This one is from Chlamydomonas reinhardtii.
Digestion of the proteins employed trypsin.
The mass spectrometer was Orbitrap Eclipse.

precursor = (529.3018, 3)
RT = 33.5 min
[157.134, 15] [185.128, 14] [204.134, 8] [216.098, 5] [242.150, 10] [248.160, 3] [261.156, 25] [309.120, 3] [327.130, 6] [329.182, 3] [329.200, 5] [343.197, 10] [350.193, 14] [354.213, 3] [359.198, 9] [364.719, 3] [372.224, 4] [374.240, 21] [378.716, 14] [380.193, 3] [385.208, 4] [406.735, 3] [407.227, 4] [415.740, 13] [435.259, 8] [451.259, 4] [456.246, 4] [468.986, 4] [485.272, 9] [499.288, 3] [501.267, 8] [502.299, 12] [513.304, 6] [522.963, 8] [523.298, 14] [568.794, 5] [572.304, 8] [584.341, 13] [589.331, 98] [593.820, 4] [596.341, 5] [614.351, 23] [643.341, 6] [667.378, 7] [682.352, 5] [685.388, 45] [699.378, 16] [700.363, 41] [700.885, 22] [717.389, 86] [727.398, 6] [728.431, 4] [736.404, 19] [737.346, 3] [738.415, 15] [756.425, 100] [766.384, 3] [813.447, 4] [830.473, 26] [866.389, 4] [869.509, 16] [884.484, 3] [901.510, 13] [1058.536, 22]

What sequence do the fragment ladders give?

The 3+ precursor ion, m/z 529.3018, has neutral mass 1584.884 Da.

The y series goes from the C-terminus, and its starting value is water plus a proton (19.018):
y2 204.134: +185.116 = a mass that would fit G + K
y3 261.156: +57.022 = G
y4 374.240: +113.084 = L/I
y5 502.299: +128.059 = Q
y6 589.331: +87.032 = S
y7 717.389: +128.058 = Q
y8 830.473: +113.084 = L/I
y9 901.510: +71.037 = A
Taking the last y ion from MH+ leaves 684.38 = an open gap

Reading from the N-terminal end, the b series starts at a proton (1.007):
b(n) 372.224: +371.217 = an open gap
b(n) 501.267: +129.043 = E
b(n) 614.351: +113.084 = L/I
b(n) 685.388: +71.037 = A
b(n) 756.425: +71.037 = A
b(n) 869.509: +113.084 = L/I

Result: [gap 371.217]ELAALQSQLG[gap 185.116], incomplete where a mass is shown. L is written for L/I.

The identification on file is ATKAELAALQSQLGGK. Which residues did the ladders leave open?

- ATKA: calculated 371.217, observed 371.217
- GK: calculated 185.116, observed 185.116
Total: 1584.884 Da calculated, 1584.884 Da from the precursor.

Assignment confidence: very high, 99%
Peak assignments: 157.134 internal LA-CO, 185.128 internal LA, 204.134 y2, 216.098 internal QS, 242.150 internal LQ, 261.156 y3, 329.182 internal KAE, 343.197 b7(2+), 350.193 y7-H2O(2+), 354.213 b4-H2O, 359.198 y7(2+), 372.224 b4, 374.240 y4, 378.716 b8(2+), 385.208 internal AELA, 406.735 y8-H2O(2+), 407.227 y8-NH3(2+), 415.740 y8(2+), 435.259 b9(2+), 451.259 y9(2+), 485.272 y5-NH3, 499.288 b10(2+), 501.267 b5, 502.299 y5, 523.298 precursor-H2O(3+), 572.304 y6-NH3, 589.331 y6, 596.341 b6-H2O, 614.351 b6, 667.378 b7-H2O, 685.388 b7, 699.378 y7-H2O, 700.363 y7-NH3, 717.389 y7, 728.431 a8, 738.415 b8-H2O, 756.425 b8, 813.447 y8-NH3, 830.473 y8, 869.509 b9, 884.484 y9-NH3, 901.510 y9